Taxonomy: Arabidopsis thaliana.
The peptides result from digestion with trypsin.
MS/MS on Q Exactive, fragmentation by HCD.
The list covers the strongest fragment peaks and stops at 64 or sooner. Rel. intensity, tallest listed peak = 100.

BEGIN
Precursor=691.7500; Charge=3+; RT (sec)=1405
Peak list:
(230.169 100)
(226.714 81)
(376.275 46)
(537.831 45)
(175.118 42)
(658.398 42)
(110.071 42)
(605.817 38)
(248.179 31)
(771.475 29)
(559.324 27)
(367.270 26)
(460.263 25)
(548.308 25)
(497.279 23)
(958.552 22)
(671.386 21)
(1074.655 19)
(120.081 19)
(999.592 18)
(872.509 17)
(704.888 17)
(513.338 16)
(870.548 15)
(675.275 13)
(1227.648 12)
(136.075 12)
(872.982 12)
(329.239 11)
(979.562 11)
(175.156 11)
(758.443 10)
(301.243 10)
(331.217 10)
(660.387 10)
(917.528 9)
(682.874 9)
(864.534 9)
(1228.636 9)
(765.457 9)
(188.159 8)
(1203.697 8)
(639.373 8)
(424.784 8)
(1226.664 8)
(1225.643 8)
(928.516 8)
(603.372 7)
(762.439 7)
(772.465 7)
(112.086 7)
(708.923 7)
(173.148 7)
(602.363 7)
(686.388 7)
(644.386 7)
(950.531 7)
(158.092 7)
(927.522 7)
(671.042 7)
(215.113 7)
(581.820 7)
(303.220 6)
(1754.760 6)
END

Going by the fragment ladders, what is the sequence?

The neutral mass of the precursor (m/z 691.7500, 3+) is 2072.228 Da.

y ladder from the C-terminus, baseline water + proton = 19.018:
y1 376.275: +357.257 = K(+229.16)
y? 1074.655: +698.380 = a gap of unknown composition
y? 1203.697: +129.042 = E
How far from the last y ion to MH+? 869.54 = a gap of unknown composition

The b series goes from the N-terminus, and its starting value is a proton (1.007):
b1 331.217: +330.210 = T with the terminal +229.16
b2 460.263: +129.046 = E
b3 559.324: +99.061 = V
b4 658.398: +99.074 = V
b5 771.475: +113.077 = L/I
b6 870.548: +99.073 = V
b7 999.592: +129.044 = E

Sequence with mass gaps: (+229.16)-TEVVLVE[698.380]K(+229.16). Leu and Ile weigh the same, so both are written L.

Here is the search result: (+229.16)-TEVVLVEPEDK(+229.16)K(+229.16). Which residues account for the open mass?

698.380: PEDK(+229.16), 698.380 by calculation
Peptide mass: 2072.234 Da (calculated).

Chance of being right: 0.99
Peak assignments: 230.17 (tag ion), 303.22 (a1), 331.22 (b1), 367.27 (y2(2+)), 376.28 (y1), 424.78 (y3(2+)), 460.26 (b2), 537.83 (y5(2+)), 559.32 (b3), 658.40 (b4), 771.48 (b5), 870.55 (b6), 999.59 (b7), 1074.66 (y5), 1203.70 (y6)